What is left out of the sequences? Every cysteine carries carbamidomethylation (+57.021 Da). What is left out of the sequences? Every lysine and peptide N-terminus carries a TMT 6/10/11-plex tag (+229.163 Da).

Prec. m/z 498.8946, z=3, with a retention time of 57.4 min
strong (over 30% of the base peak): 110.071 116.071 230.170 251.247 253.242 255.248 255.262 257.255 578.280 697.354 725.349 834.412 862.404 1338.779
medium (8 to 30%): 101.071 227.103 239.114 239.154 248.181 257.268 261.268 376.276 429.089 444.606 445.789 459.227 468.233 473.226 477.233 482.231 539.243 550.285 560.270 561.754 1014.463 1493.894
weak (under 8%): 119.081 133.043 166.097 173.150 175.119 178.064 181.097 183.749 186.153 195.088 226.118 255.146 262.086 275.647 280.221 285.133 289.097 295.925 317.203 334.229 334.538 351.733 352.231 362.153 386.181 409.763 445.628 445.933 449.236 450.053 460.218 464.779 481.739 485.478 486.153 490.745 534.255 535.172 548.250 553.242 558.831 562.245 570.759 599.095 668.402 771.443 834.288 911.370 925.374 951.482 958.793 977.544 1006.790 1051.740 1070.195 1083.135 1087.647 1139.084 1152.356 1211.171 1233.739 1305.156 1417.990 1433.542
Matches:
* SCTFHTCQQP | high
Mods: only the fixed ones
Molecular formula: C59[13C]4H96N17[15N]O20S2
Error: +1.7 ppm
Source protein: Serotransferrin (A0A3Q2DRA0)
Location: 680-689
Protein's organism: Cyprinodon variegatus
Neutral mass: 1493.662 Da
Residues whose order the peaks leave open: none
Assignments:
101.071 imm(Q)
110.071 imm(H)
116.071 y1
133.043 imm(C(cam))
226.118 y2-H2O
227.103 y2-NH3
230.170 cleaved tag
317.203 b1
386.181 TFH internal
449.236 a2
459.227 b2-H2O
473.226 b6-H2O 2+
477.233 b2
482.231 b6 2+
550.285 a3
553.242 b7-H2O 2+
560.270 b3-H2O
562.245 b7 2+
578.280 b3
697.354 a4
725.349 b4
834.412 a5
862.404 b5

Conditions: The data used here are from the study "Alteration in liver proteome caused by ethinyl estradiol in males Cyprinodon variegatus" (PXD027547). The sample derives from Cyprinodon variegatus. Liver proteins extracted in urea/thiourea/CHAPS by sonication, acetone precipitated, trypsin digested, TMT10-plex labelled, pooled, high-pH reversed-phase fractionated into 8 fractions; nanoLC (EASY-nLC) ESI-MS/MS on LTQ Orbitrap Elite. Digestion of the proteins employed trypsin. Acquired on LTQ Orbitrap Elite.